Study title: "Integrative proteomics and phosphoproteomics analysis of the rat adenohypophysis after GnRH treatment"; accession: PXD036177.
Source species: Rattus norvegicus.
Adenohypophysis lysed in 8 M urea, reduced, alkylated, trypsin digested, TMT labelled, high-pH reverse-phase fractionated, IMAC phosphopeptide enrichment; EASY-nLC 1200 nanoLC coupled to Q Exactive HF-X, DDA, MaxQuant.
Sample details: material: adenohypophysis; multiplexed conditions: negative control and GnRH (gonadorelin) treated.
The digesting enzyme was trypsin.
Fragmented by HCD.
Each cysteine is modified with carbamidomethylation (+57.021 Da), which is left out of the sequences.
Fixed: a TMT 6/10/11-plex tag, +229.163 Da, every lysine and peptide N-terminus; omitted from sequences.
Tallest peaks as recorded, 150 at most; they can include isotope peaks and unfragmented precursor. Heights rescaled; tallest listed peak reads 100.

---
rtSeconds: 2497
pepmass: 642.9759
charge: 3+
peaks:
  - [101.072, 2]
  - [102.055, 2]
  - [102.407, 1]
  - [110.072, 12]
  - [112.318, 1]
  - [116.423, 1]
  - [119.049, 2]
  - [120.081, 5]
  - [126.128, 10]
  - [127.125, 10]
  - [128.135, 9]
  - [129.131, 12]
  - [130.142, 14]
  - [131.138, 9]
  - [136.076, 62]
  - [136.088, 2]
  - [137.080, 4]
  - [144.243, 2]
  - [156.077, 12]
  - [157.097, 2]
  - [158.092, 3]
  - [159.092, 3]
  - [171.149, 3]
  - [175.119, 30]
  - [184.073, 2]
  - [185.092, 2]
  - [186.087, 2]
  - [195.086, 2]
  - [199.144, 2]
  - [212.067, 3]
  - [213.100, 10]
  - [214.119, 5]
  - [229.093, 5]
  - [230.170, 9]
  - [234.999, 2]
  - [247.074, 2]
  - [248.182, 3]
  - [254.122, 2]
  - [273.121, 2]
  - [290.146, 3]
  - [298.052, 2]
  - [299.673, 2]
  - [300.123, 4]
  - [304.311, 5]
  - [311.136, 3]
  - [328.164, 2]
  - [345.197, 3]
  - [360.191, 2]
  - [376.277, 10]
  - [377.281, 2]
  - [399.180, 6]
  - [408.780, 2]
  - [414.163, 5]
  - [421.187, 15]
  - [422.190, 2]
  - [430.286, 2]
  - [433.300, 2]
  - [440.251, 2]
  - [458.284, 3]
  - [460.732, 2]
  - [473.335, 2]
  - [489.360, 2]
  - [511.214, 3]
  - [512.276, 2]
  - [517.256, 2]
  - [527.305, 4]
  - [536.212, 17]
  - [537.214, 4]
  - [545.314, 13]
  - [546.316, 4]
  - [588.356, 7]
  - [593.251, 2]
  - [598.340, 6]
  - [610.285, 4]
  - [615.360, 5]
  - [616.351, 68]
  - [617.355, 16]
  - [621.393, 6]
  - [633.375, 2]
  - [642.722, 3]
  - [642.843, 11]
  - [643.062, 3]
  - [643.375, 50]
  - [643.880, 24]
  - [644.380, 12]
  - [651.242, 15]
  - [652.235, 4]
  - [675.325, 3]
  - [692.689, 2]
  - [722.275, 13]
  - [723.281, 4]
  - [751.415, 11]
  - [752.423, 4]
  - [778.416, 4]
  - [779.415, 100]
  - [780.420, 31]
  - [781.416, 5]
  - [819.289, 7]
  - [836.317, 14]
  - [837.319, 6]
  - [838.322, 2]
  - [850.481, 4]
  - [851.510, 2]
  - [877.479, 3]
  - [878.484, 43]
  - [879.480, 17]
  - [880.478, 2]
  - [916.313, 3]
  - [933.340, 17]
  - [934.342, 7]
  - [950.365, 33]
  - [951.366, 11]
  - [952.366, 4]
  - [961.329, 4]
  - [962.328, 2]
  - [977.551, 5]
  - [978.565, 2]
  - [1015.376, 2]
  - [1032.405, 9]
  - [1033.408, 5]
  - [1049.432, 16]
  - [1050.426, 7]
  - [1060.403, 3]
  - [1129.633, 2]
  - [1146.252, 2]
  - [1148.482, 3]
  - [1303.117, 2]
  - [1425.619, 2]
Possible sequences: {"DLSAYVVNNADDMDR": "99%"}
Modified residues: only the fixed ones
Elemental formula: C77[13C]4H128N21[15N]O30S
Calculated monoisotopic mass: 1925.8992 Da
Explained intensity: 70%
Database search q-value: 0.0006
Residues whose order the peaks leave open: none
Annotation: {"175.119": "y_1+", "290.146": "y_2+", "421.187": "y_3+", "536.212": "y_4+", "651.242": "y_5+", "722.275": "y_6+", "836.317": "y_7+", "950.365": "y_8+", "1049.432": "y_9+", "345.197": "b_1+", "458.284": "b_2+", "545.314": "b_3+", "616.351": "b_4+", "779.415": "b_5+", "878.484": "b_6+", "977.551": "b_7+", "158.092": "y_1-NH3+", "273.121": "y_2-NH3+", "819.289": "y_7-NH3+", "933.340": "y_8-NH3+", "1032.405": "y_9-NH3+", "527.305": "b_3-H2O+", "598.340": "b_4-H2O+", "430.286": "a_2+", "588.356": "a_4+", "751.415": "a_5+", "171.149": "internal VV-CO", "186.087": "internal NA", "199.144": "internal VV", "214.119": "internal VN", "229.093": "internal NN", "247.074": "internal DM", "328.164": "internal VNN", "136.076": "immonium Y", "230.170": "cleaved tag", "126.128": "tag reporter", "127.125": "tag reporter", "128.135": "tag reporter", "129.131": "tag reporter", "130.142": "tag reporter", "131.138": "tag reporter", "137.080": "immonium Y iso1", "422.190": "y_3+ iso1", "537.214": "y_4+ iso1", "546.316": "b_3+ iso1", "617.355": "b_4+ iso1", "723.281": "y_6+ iso1", "752.423": "a_5+ iso1", "780.420": "b_5+ iso1", "837.319": "y_7+ iso1", "838.322": "y_7+ iso2", "879.480": "b_6+ iso1", "880.478": "b_6+ iso2", "934.342": "y_8-NH3+ iso1", "951.366": "y_8+ iso1", "952.366": "y_8+ iso2", "1033.408": "y_9-NH3+ iso1"}